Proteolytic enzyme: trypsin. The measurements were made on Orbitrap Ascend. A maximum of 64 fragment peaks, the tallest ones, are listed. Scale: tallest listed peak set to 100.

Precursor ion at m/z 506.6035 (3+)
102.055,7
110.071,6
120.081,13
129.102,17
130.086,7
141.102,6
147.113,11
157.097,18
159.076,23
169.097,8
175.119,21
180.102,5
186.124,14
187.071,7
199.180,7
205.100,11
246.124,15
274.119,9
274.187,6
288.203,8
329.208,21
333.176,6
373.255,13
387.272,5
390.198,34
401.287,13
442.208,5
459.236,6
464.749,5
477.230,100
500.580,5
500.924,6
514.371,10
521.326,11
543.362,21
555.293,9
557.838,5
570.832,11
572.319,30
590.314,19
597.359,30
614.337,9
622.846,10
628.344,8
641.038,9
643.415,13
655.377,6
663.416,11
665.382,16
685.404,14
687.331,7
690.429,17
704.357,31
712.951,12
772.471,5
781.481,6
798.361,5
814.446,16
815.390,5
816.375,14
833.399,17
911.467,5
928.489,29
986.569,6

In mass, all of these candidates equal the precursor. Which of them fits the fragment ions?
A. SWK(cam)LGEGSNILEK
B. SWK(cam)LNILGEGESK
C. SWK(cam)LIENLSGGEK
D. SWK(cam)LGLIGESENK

C, namely SWK(cam)LIENLSGGEK. Matches among the b and y ions: 6 for A, 5 for B, 15 for C and 7 for D.

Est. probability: 90%
What each peak is: imm E = 102.055, y1-H2O = 129.102, y1-NH3 = 130.086, y1 = 147.113, internal GE-CO = 159.076, internal GE = 187.071, a2 = 246.124, b2 = 274.119, y3 = 333.176, y4 = 390.198, b3-NH3 = 442.208, b3 = 459.236, b7^2+ = 464.749, y5 = 477.230, precursor-NH3^3+ = 500.924, b4-NH3 = 555.293, b4 = 572.319, y6 = 590.314, y11-NH3^2+ = 614.337, y11^2+ = 622.846, b5 = 685.404, y7-NH3 = 687.331, y7 = 704.357, b6 = 814.446, y8-H2O = 815.390, y8-NH3 = 816.375, y8 = 833.399, b7-NH3 = 911.467, b7 = 928.489